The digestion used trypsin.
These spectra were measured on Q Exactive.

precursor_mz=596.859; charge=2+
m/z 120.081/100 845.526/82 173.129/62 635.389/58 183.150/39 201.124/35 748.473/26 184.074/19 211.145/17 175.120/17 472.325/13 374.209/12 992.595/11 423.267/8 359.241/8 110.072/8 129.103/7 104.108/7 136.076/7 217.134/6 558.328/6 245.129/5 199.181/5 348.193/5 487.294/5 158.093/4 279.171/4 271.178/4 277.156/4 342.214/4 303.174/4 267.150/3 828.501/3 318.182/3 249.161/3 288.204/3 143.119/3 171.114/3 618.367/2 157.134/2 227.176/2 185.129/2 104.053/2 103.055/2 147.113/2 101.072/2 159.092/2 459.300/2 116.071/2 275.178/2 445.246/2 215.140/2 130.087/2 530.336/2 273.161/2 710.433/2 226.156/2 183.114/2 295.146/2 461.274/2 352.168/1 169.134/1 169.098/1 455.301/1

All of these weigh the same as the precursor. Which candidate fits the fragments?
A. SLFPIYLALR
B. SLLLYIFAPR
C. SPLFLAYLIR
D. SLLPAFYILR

The answer is A. Number of matched b and y ions: 13 for A, 3 for B, 6 for C and 4 for D.

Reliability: 99%
Assignments:
  120.081 Imm-F
  845.526 y7
  173.129 a2
  635.389 y5
  183.150 internal PI-CO
  201.124 b2
  748.473 y6
  211.145 internal PI
  175.120 y1
  472.325 y4
  374.209 internal PIY
  992.595 y8
  423.267 y7^2
  359.241 y3
  136.076 Imm-Y
  217.134 internal FP-CO
  558.328 b5
  245.129 internal FP
  348.193 b3
  487.294 internal PIYL
  158.093 y1-NH3
  271.178 y2-NH3
  277.156 internal IY
  342.214 y3-NH3
  828.501 y7-NH3
  249.161 internal IY-CO
  288.204 y2
  618.367 y5-NH3
  157.134 internal LA-CO
  185.129 internal LA
  445.246 b4
  530.336 a5
  183.114 b2-H2O
  461.274 internal IYLA
  455.301 y4-NH3